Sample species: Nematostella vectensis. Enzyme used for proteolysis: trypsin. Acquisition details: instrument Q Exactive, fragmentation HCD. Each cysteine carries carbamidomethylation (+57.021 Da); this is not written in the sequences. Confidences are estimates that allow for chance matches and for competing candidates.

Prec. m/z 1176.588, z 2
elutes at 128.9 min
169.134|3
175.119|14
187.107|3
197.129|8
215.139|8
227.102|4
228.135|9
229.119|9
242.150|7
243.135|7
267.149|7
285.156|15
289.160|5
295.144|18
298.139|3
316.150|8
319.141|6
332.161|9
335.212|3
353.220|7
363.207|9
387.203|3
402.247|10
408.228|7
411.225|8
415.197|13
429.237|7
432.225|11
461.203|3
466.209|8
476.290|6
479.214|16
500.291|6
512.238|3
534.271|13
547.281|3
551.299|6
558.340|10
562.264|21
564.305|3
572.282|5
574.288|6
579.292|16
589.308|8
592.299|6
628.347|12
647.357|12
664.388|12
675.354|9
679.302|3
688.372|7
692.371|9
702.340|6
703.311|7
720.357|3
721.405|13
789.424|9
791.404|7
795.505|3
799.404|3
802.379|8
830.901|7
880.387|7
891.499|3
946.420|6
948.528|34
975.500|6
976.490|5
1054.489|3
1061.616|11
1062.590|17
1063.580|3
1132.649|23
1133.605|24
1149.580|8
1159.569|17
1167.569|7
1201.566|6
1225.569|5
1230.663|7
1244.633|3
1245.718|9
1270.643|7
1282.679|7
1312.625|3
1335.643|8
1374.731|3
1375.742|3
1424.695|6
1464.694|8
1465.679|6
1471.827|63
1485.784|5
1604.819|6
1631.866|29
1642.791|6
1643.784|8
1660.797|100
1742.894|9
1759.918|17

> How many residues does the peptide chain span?
20 residues long.

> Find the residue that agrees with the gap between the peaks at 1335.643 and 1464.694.
The gap amounts to 129.051; the matching residue is glutamate (E) at residue mass 129.043.

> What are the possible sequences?
FFINGIPVEADSSWTVQQWK
How sure: 0.99

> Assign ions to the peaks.
267.149 a2, 285.156 int(ING), 295.144 b2, 387.203 int(WTV), 408.228 b3, 432.225 int(FING), 512.238 int(PVEAD), 551.299 a5, 562.264 b5-NH3, 572.282 y4-NH3, 579.292 b5, 589.308 y4, 675.354 b6-NH3, 688.372 y5, 692.371 b6, 789.424 b7, 830.901 y14++, 975.500 y7, 1149.580 y9, 1167.569 p-H2O++, 1335.643 y11, 1464.694 y12, 1642.791 y14-H2O, 1643.784 y14-NH3, 1660.797 y14

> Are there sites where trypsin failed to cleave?
It has none.

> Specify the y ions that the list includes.
y4, y5, y7, y9, y11, y12 and y14.